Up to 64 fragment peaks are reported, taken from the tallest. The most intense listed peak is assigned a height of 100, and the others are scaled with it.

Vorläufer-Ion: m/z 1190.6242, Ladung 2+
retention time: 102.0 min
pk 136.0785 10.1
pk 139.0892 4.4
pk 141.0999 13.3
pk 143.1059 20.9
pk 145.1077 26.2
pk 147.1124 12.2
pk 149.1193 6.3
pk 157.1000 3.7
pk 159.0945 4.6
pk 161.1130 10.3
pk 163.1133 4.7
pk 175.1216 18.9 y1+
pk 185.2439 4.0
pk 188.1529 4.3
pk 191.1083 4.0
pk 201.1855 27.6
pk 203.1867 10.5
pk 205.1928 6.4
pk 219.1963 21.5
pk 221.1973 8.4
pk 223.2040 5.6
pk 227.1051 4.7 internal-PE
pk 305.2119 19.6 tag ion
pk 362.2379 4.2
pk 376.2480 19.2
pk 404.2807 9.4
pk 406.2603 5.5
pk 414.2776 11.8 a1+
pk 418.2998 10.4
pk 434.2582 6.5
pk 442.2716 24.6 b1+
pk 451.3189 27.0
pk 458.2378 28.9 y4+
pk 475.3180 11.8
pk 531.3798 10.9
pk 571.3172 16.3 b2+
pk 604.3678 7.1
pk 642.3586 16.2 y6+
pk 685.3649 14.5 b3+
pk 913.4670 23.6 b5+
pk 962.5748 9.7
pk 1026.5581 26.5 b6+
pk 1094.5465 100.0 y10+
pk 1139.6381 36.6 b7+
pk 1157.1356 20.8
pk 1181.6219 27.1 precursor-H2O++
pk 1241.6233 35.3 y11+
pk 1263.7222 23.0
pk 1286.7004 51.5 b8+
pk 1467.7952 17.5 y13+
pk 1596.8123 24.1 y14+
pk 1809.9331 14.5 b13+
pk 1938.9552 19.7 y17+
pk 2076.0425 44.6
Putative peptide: (+304.21)-HENVELLFPPEEAIPGER
Posterior probability: 99%
Alternatives: none in contention
Formula: C100[13C]7H166N27[15N]O33 | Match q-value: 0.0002 | Measured neutral mass: 2379.234 Da

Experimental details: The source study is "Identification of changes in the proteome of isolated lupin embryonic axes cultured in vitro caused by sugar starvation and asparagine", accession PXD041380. The study's record names Lupinus albus and Lupinus mutabilis. The protein sample was treated with trypsin for digestion. Instrument: Q Exactive.